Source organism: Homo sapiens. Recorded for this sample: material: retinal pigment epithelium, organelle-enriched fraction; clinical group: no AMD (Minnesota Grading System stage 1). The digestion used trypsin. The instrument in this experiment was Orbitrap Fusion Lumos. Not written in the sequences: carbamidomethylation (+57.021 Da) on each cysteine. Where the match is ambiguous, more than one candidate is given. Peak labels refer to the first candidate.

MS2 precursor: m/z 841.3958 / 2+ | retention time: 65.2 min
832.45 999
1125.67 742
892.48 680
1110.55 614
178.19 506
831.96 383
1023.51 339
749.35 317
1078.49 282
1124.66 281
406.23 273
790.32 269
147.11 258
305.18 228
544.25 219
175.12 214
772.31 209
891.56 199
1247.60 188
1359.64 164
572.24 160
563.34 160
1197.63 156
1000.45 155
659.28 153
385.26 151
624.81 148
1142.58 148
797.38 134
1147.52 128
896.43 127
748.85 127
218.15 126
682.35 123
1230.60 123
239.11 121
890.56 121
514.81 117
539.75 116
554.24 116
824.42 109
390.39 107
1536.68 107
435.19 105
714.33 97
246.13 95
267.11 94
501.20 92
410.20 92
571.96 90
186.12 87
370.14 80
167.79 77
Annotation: 147.11 is y1; 218.15 is y2; 305.18 is y3; 406.23 is y4; 682.35 is y6; 892.48 is y8; 1023.51 is y9; 1110.55 is y10; 1247.60 is y11; 435.19 is b4; 572.24 is b5; 659.28 is b6; 790.32 is b7; 1000.45 is b9; 1147.52 is b10; 1230.60 is y11-NH3; 554.24 is b5-H2O; 772.31 is b7-H2O; 544.25 is a5
Possible identities: {"FADTHSMPLFETSAK": "very high, 99%"}
Mods: none | Matched intensity: 40% | Bond coverage: 10 of 14 | Protein match: Ras-related protein Rab-33B (RAB33B, Q9H082) | Protein positions: 166-180 | Species: Homo sapiens